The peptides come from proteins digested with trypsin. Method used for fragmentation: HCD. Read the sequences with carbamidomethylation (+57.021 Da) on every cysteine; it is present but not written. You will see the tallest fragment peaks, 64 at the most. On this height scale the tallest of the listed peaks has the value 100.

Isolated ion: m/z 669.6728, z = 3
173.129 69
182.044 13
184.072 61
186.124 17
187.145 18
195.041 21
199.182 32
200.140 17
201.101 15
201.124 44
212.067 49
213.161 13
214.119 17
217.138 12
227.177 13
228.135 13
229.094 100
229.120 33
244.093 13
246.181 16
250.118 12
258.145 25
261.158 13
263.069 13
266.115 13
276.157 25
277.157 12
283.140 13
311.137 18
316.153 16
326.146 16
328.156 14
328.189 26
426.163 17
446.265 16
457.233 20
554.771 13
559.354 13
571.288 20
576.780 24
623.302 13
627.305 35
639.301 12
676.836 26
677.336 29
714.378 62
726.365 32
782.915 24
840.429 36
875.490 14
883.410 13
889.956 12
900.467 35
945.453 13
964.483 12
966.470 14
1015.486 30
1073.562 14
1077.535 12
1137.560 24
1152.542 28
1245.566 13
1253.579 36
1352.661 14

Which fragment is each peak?
276.16 -> y2; 714.38 -> y6; 900.47 -> y7; 1015.49 -> y8; 1152.54 -> y9; 576.78 -> y9^2; 1253.58 -> y10; 627.31 -> y10^2; 1352.66 -> y11; 676.84 -> y11^2; 726.37 -> y12^2; 782.92 -> y13^2; 840.43 -> y14^2; 889.96 -> y15^2; 229.09 -> b2; 328.16 -> b3; 258.15 -> y2-H2O; 212.07 -> b2-NH3; 311.14 -> b3-NH3; 426.16 -> b4-NH3; 201.10 -> a2; 173.13 -> internal-VT-CO; 186.12 -> internal-NV-CO; 200.14 -> internal-NI-CO; 201.12 -> internal-VT; 213.16 -> internal-IV; 214.12 -> internal-NV; 228.14 -> internal-NI; 229.12 -> internal-DI; 326.15 -> internal-PNN; 328.19 -> internal-VDI; 677.34 -> y11^2 isotope

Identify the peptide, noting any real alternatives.
NNVDIVVTHDWPNNIEK - firm, 99%

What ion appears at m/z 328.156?
The peak at m/z 328.156 is the ion b3, which here means the first 3 residues (NNV), charge 1+.